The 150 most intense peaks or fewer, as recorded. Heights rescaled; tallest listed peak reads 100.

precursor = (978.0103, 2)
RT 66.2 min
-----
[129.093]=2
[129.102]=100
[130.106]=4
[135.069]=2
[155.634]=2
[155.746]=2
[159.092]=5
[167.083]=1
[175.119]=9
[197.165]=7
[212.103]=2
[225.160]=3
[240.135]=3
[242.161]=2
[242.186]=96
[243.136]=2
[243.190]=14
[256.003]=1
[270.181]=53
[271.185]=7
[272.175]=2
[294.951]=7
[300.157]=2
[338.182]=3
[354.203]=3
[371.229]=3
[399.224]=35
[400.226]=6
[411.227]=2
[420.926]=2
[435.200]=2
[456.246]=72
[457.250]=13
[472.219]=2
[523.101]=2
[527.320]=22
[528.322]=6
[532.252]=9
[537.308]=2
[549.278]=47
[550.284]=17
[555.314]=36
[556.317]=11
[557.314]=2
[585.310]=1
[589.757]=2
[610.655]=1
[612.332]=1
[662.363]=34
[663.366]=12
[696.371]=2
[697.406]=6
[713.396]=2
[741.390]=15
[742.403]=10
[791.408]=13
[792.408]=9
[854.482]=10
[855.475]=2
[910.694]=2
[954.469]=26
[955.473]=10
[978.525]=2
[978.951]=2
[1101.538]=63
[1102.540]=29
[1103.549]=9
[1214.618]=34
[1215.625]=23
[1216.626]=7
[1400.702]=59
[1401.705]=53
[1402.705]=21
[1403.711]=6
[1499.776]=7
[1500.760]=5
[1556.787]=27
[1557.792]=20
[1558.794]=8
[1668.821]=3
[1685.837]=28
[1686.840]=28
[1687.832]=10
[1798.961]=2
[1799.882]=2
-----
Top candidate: [+57.0215]-VLEGVWIFYELPNYR
Probability correct: 70%
Neutral mass: 1954.006 Da
Ion assignments: 175.12 (y1); 338.18 (y2); 549.28 (y4); 662.36 (y5); 791.41 (y6); 954.47 (y7); 1101.54 (y8); 1214.62 (y9); 1400.70 (y10); 1499.78 (y11); 1556.79 (y12); 1685.84 (y13); 270.18 (b2); 399.22 (b3); 456.25 (b4); 555.31 (b5); 741.39 (b6); 854.48 (b7); 435.20 (y3-17); 532.25 (y4-17); 1668.82 (y13-17); 537.31 (b5-18); 129.10 (a1); 242.19 (a2); 371.23 (a3); 527.32 (a5); 713.40 (a6); 212.10 (internal PN); 243.14 (internal LE); 300.16 (internal LEG); 472.22 (internal EGVW); 159.09 (Imm-W); 130.11 (a1+i); 243.19 (a2+i); 271.19 (b2+i); 400.23 (b3+i); 457.25 (b4+i); 528.32 (a5+i); 550.28 (y4+i); 556.32 (b5+i); 663.37 (y5+i); 792.41 (y6+i); 955.47 (y7+i); 1102.54 (y8+i); 1103.55 (y8+2i); 1215.63 (y9+i); 1216.63 (y9+2i); 1401.71 (y10+i); 1402.71 (y10+2i); 1403.71 (y10+3i); 1557.79 (y12+i); 1558.79 (y12+2i); 1686.84 (y13+i); 1687.83 (y13+2i)

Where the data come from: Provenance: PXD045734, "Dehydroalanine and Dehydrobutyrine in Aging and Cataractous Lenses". The material is from Homo sapiens. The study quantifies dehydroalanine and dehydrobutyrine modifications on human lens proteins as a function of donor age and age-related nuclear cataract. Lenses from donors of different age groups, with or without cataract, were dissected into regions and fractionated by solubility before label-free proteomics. Sample conditions: material: lens fiber cells; extract: urea-insoluble fraction; lens region: inner nucleus. Digested with trypsin. Fragmentation: HCD; instrument: Q Exactive.